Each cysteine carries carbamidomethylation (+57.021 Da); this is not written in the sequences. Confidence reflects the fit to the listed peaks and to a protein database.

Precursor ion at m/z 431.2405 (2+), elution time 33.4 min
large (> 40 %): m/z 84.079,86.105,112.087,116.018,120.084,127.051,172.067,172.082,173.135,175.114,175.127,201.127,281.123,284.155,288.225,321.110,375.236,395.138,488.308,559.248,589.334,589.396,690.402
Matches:
1. GNTTISLR (confidence 99%)
PTMs: none
Elemental formula: C35H64N12O13
Theoretical neutral mass: 860.4716 Da
Intensity explained: 19%
Backbone bonds with an ion: 3 of 7
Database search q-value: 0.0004
Stretches of unproven order: G1-N2, I5-L7
Fragment assignments: y1 = 175.114; y4 = 488.308; y6 = 690.402; b2 = 172.067; Imm-R-NH3 = 112.087

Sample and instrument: Experimental condition: organism: Helicobacter pylori. Enzymatic digestion was performed using trypsin.